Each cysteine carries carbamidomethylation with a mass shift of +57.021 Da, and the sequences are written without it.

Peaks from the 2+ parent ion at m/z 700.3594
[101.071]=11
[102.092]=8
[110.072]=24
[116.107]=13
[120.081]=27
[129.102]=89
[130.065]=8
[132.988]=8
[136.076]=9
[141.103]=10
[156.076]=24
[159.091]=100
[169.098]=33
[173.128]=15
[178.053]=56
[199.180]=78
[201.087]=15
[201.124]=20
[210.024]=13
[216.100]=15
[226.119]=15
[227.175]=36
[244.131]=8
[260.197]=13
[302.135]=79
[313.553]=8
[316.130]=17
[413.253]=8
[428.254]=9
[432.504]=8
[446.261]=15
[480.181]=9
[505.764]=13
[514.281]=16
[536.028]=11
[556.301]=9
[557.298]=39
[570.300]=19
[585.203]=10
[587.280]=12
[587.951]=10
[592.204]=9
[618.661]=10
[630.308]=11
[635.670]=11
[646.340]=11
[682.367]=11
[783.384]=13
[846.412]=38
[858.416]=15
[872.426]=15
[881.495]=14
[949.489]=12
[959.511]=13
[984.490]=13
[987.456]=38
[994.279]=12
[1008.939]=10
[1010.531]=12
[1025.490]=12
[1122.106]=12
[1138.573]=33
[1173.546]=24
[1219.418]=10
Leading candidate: ILWEEVKEAPAD
Confidence: almost certain, 99%
PTMs: none; Error: +0.8 ppm; Share of listed intensity explained: 35%; Backbone bonds with an ion: 6 of 11; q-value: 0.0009; Protein match: Appetite-regulating hormone (Ghrl, Q9EQX0); Residues: 105-116; Order not shown by the fragments: E5-V6, K7-E8, P10-D12
Peak assignments:
  159.091 W immonium
  199.180 a2
  227.175 b2
  302.135 y3
  413.253 b3
  428.254 internal VKEA
  505.764 b8-NH3^2
  514.281 b8^2
  587.280 y10^2
  630.308 y6
  858.416 y8
  987.456 y9
  1010.531 b8-NH3
  1173.546 y10

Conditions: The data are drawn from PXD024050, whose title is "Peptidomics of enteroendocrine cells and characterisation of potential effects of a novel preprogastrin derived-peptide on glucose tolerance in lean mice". Sample: Mus musculus. Measurement was carried out with no protease digestion. Analysis was carried out on Q Exactive.